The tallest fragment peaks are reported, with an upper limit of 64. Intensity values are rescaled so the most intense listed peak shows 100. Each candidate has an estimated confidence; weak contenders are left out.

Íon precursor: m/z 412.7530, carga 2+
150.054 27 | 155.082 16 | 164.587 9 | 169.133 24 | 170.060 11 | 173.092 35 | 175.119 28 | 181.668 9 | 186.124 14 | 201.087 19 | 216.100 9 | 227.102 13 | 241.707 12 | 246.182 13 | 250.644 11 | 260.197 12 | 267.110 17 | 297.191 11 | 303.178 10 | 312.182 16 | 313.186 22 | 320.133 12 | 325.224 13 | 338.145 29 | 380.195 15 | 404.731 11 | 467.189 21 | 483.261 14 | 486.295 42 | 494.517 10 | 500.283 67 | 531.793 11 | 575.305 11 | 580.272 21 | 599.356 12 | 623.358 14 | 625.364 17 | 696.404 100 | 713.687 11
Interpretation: KPVPVER (0.90)
Mass error: -0.2 ppm | Intensity explained: 32% | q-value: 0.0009 | Protein's organism: Aquifex aeolicus | Precursor neutral mass: 823.491 Da
What each peak is: [(175.119, "y1"), (500.283, "y4"), (250.644, "y4++"), (599.356, "y5"), (696.404, "y6"), (325.224, "b3"), (483.261, "y4-NH3")]

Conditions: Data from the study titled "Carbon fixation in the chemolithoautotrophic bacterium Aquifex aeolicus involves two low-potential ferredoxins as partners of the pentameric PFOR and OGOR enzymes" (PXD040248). The sample was prepared from Aquifex aeolicus. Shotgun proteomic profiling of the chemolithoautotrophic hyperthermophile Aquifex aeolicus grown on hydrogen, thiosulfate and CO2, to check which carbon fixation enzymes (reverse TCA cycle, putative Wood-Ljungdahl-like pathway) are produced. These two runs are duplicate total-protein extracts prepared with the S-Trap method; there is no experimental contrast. Experimental condition: strain: VF5; material: cells; medium: SME mineral medium with thiosulfate under H2/CO2; time: late exponential phase; extract: total protein extract (5% SDS), S-Trap digestion. The peptides result from digestion with trypsin. Fragmentation: HCD; instrument: Q Exactive.